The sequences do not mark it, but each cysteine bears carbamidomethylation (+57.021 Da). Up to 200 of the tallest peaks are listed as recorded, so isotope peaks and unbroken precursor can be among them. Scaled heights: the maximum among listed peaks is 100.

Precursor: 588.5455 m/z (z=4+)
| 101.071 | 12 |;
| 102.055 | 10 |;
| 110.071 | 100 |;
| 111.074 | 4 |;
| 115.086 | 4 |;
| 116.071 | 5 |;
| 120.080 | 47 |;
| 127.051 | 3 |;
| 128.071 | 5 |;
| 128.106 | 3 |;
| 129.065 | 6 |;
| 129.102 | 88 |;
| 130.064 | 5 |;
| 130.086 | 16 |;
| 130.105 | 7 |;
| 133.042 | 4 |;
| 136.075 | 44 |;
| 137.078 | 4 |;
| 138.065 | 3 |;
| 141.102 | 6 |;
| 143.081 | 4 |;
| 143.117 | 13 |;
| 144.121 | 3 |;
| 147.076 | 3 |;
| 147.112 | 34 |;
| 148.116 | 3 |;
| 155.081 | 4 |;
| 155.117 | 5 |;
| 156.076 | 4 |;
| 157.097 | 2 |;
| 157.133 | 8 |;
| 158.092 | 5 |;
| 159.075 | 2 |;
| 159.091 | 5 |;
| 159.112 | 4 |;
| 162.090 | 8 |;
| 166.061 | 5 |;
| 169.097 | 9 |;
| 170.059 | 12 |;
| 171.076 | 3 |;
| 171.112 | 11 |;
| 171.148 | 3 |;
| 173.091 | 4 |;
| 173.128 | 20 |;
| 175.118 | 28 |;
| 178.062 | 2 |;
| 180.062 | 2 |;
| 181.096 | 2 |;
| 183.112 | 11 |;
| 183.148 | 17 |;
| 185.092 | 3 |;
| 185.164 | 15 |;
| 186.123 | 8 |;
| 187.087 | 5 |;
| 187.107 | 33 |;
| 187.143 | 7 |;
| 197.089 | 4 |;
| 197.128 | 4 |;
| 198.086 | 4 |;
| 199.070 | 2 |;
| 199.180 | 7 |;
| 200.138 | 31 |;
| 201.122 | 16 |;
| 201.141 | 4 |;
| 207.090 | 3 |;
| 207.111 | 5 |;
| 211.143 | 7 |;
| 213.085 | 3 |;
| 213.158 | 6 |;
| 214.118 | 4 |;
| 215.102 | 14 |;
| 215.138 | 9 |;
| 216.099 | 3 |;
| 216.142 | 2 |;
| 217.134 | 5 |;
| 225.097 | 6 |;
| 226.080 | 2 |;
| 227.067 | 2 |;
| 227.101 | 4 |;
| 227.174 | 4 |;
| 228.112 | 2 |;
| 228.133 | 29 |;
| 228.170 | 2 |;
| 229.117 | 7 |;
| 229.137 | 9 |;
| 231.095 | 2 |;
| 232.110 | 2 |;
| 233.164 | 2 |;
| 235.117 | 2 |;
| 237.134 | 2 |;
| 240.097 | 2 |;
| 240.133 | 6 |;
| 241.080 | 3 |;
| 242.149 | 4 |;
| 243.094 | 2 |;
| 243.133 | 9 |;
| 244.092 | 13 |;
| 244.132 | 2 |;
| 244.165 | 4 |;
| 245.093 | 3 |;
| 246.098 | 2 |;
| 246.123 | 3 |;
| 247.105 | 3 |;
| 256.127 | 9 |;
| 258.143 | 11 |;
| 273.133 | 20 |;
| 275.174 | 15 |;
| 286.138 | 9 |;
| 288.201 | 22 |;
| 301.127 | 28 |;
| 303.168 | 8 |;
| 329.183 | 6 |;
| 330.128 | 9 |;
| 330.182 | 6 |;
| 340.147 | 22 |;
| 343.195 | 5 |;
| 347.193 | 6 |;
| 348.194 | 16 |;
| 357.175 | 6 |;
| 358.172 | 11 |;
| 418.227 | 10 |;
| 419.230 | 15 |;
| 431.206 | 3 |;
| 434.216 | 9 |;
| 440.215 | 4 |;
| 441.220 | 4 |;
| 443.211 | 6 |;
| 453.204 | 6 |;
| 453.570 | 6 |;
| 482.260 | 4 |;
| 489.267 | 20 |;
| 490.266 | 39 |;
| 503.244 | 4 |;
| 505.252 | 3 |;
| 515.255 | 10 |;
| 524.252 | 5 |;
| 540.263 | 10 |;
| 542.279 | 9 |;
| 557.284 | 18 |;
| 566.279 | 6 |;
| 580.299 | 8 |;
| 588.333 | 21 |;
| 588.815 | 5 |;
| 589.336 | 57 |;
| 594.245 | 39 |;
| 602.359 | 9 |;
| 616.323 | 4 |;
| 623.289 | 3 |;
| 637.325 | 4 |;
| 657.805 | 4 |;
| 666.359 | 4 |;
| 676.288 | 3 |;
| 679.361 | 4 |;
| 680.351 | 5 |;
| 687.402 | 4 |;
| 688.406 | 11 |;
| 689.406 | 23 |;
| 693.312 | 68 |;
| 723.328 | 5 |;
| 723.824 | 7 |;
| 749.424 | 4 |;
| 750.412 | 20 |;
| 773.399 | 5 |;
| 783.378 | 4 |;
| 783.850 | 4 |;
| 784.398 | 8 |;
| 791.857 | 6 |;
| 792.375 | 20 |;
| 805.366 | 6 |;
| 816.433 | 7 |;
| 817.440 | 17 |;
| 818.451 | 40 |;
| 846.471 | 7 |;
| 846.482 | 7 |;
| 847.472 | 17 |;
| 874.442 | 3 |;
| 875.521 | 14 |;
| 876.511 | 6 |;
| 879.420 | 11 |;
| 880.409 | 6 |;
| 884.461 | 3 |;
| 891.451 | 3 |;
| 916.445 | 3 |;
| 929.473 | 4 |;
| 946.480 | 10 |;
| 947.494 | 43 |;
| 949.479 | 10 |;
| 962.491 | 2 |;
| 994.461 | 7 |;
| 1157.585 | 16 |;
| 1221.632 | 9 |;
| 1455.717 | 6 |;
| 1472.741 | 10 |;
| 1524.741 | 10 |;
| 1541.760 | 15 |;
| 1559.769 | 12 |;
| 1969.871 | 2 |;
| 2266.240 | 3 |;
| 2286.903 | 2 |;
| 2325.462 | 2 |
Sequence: KIDVELAHSLDHNSVVCCVR [0.90]
PTMs: only the fixed ones
Molecular formula: C98H163N31O32S2
Monoisotopic mass: 2350.1522 Da
Explained intensity: 19%
Observed mass: 2350.153 Da
Order not fixed by the main ion series: K1-A7, S9-D11, C18-V19
Ions assigned: 175.118 is y1 +R, 434.216 is y3 +CV, 594.245 is y4 +C, 693.312 is y5 +V, 792.375 is y6 +V, 879.420 is y7 +S, 440.215 is y7 2+, 723.328 is y12 2+, 791.857 is y13 2+ +H, 1221.632 is b11, 453.570 is b12 3+ +H, 1472.741 is b13 +N, 1559.769 is b14 +S, 158.092 is y1-NH3, 676.288 is y5-NH3, 431.206 is y7-H2O 2+, 1455.717 is b13-NH3, 1541.760 is b14-H2O, 453.204 is internal-HSLD, 102.055 is imm(E), 110.071 is imm(H), 133.042 is imm(C(cam)), 111.074 is imm(H) M+1, 723.824 is y12 2+ M+1

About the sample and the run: Proteolytic enzyme: trypsin. Instrument: Q Exactive. These are deconvoluted peaks, so an ion of higher charge, the precursor included, can appear at its 1+ m/z.